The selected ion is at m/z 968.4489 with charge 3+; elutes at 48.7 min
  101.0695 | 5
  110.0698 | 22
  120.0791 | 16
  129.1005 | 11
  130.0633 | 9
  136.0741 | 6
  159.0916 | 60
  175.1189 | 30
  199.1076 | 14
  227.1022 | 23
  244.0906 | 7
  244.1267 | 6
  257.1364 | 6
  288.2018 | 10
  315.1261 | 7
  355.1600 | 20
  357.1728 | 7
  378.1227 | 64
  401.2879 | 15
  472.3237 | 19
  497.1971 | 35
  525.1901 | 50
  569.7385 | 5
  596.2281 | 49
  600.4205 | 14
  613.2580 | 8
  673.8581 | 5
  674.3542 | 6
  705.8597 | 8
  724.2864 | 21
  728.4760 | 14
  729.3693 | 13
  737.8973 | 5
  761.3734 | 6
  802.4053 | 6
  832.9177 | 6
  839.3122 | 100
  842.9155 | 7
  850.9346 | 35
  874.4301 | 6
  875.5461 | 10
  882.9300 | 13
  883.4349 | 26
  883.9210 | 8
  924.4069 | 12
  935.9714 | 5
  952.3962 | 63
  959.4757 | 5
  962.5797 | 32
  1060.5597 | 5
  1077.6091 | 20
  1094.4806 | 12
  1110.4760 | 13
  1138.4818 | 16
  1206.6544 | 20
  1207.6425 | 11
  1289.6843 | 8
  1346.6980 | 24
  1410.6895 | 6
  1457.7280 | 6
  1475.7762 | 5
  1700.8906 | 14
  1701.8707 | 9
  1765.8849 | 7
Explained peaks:
| m/z | ion |
|---|---|
| 101.07 | Imm-Q |
| 110.07 | Imm-H |
| 120.08 | Imm-F |
| 159.09 | Imm-W |
| 175.12 | y1 |
| 199.11 | internal PE-CO |
| 227.10 | internal PE |
| 288.20 | y2 |
| 355.16 | internal PEQ |
| 401.29 | y3 |
| 472.32 | y4 |
| 569.74 | b9-NH3²⁺ |
| 600.42 | y5 |
| 613.26 | b5 |
| 724.29 | b6-NH3 |
| 728.48 | y6 |
| 839.31 | b7-NH3 |
| 875.55 | y7 |
| 952.40 | b8-NH3 |
| 959.48 | y16-NH3²⁺ |
| 962.58 | y8 |
| 1077.61 | y9 |
| 1138.48 | b9-NH3 |
| 1206.65 | y10 |
Proposed peptide: C(+57.02)PHFAQDLWPEQGMEDSFQKAILR
Confidence: strong, 90%
Precursor mass error: -9.7 ppm; Residues whose order the peaks leave open: C1-A5, Q6-M14

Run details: Experimental condition: run type: standard. Fragmentation mode: HCD. Material: synthetic peptides.